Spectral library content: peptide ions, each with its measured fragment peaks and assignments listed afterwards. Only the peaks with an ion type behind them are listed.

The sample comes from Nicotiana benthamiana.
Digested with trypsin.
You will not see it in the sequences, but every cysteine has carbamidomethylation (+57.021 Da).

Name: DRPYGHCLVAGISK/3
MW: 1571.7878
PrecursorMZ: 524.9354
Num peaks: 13
443.68 8 b7++
475.29 4 y5
492.77 1 y9++
500.22 2 b8++
549.76 1 b9++
574.35 2 y6
589.27 2 b5
613.78 3 b11++
726.32 1 b6
729.39 1 y13++
847.46 1 y8
1226.56 1 b11
1572.79 100 precursor
Confidence in the match: secure

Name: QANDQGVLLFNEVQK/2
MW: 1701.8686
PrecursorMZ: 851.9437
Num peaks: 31
262.12 8 internal-FN
275.17 7 y2
297.12 20 b3-NH3
314.14 9 b3
412.15 39 b4-NH3
485.27 9 y4-H2O
503.28 12 y4
540.20 26 b5-NH3
545.31 7 y9++
557.23 45 b5
596.24 13 b6-H2O
597.22 10 b6-NH3
600.30 8 y5-NH3
614.25 9 b6
617.33 90 y5
695.31 10 b7-H2O
696.30 21 b7-NH3
713.31 14 b7
764.39 61 y6
808.39 10 b8-H2O
809.38 21 b8-NH3
842.94 28 precursor-H2O++
843.43 86 precursor-NH3++
860.46 9 y7-NH3
877.48 69 y7
922.46 12 b9-NH3
990.57 95 y8
1069.55 13 b10-NH3
1089.63 25 y9
1146.65 50 y10
1702.88 100 precursor
Confidence in the match: secure

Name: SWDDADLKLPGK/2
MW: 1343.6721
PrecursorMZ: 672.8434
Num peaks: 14
283.17 33 y3-H2O
301.18 38 y3
470.30 22 internal-DLKL
542.37 13 y5
557.19 19 b5-H2O
575.21 2 b5
620.82 19 y11-NH3++
629.33 38 y11++
770.47 15 y7
803.32 2 b7
841.52 14 y8
956.53 27 y9
1044.50 47 b9
1071.57 100 y10
Confidence in the match: secure

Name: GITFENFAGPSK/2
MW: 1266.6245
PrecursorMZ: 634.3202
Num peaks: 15
272.16 20 b3
313.18 20 y3-H2O
331.20 22 y3
391.16 19 internal-FEN
498.74 13 y9++
540.26 24 y10-H2O++
549.27 19 y10++
606.33 34 y6
625.31 16 precursor-H2O++
625.81 26 precursor-NH3++
720.37 10 y7
849.41 87 y8
920.42 16 b9-NH3
996.47 100 y9
1097.52 43 y10
Confidence in the match: secure

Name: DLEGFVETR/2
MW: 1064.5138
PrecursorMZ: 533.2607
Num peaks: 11
276.17 5 y2
388.18 2 y3-NH3
405.21 32 y3
475.75 5 y8++
504.27 45 y4
643.30 2 b6-H2O
651.34 31 y5
661.31 4 b6
708.36 100 y6
819.40 15 y7-H2O
837.41 96 y7
Confidence in the match: secure